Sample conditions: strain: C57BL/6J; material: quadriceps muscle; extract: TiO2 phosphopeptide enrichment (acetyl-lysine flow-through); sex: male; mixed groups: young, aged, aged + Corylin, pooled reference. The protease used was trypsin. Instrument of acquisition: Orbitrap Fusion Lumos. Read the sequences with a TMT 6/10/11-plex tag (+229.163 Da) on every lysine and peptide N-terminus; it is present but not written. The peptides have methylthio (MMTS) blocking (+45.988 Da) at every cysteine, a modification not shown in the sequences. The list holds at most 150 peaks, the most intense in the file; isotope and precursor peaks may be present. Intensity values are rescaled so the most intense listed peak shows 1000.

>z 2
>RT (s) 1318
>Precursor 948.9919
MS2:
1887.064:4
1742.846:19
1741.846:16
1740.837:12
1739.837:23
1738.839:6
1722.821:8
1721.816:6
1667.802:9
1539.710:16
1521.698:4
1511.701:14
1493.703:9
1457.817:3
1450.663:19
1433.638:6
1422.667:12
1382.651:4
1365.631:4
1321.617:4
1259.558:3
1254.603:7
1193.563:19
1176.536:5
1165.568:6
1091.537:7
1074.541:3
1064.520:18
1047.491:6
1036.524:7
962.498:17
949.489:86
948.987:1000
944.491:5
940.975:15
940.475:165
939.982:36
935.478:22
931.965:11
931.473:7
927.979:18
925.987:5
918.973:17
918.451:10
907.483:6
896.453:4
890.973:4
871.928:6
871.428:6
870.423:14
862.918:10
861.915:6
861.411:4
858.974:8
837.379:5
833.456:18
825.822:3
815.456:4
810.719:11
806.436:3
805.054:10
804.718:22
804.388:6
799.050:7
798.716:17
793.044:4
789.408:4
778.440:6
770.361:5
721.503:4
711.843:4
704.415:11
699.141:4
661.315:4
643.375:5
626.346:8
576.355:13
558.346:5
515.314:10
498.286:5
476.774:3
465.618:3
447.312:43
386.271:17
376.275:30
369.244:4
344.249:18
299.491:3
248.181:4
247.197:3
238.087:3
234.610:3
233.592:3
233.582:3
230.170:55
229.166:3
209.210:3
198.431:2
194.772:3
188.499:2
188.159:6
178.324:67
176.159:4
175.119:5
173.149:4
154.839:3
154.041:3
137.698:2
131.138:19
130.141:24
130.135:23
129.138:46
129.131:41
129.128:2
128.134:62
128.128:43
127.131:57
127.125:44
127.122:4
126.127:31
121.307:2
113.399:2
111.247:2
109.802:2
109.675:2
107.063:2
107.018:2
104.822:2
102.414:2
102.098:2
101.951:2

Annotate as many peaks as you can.
- y1, 376.275
- y2, 447.312
- y3, 576.355
- y4, 704.415
- y5, 833.456
- y6, 962.498
- y7, 1091.537
- y8, 1254.603
- y9, 1382.651
- y10, 1511.701
- b1, 386.271
- b2, 515.314
- b3, 643.375
- b4, 806.436
- b5, 935.478
- b6, 1064.520
- b7, 1193.563
- b8, 1321.617
- b8++, 661.315
- b9, 1450.663
- b10, 1521.698
- y3-H2O, 558.346
- y6-H2O, 944.491
- y9-NH3, 1365.631
- y10-H2O, 1493.703
- b2-NH3, 498.286
- b3-NH3, 626.346
- b4-NH3, 789.408
- b5-NH3, 918.451
- b6-NH3, 1047.491
- b7-NH3, 1176.536
- b9-NH3, 1433.638
- a4, 778.440
- a5, 907.483
- a6, 1036.524
- a7, 1165.568
- a9, 1422.667
- parent-H2O++, 939.982
- parent-NH3++, 940.475
- parent++, 948.987
- tag ion, 230.170
- tag reporter, 126.127
- tag reporter, 127.122
- tag reporter, 127.125
- tag reporter, 127.131
- tag reporter, 128.128
- tag reporter, 128.134
- tag reporter, 129.128
- tag reporter, 129.131
- tag reporter, 129.138
- tag reporter, 130.135
- tag reporter, 130.141
- tag reporter, 131.138
- parent-NH3++ M+1, 940.975
- parent++ M+1, 949.489

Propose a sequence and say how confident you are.
REQYEEEQEAK
Posterior probability: 99%

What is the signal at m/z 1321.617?
The ion observed at m/z 1321.617 is b8. It represents the first 8 residues (REQYEEEQ), charge 1+.

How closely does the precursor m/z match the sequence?
m/z (calc) = 948.9888; error = +3.3 ppm.